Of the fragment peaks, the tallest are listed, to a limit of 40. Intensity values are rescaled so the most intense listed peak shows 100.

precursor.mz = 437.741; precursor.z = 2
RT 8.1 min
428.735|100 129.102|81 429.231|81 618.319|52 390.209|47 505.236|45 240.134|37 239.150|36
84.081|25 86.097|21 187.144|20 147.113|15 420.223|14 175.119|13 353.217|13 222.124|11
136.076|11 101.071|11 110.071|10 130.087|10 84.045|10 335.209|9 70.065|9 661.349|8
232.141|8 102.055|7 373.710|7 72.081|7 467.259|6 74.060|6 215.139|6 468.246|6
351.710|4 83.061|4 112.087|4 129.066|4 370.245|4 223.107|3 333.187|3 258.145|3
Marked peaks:
p-H2O 2+	428.735
p-NH3 2+	429.231
y6	618.319
y4	390.209
y5	505.236
b2-NH3	240.134
b2-H2O	239.150
imm(K-NH3)	84.081
imm(L/I)	86.097
y1	175.119
b3-NH3	353.217
a1	101.071
imm(Q-NH3)	84.045
y2	232.141
y7 2+	373.710
b4-H2O	467.259
imm(T)	74.060
b4-NH3	468.246
imm(R-NH3)	112.087
b3	370.245
y3	333.187
Shortlist: {"QKLDGTGR": "98%"}
Matched intensity: 69%; Backbone bonds with an ion: 7 of 7; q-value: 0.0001; Protein match: Low-density lipoprotein receptor-related protein 2 (LRP2, F1N6H1); Residues: 769-776; Organism: Bos taurus

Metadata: In terms of species, the sample is from Bos taurus. Sample details: strain: German Holstein; material: kidney cortex and medulla; medium: total mixed ration, 15% crude protein. Enzymatic digestion was performed using trypsin. The instrument in this experiment was Q Exactive HF.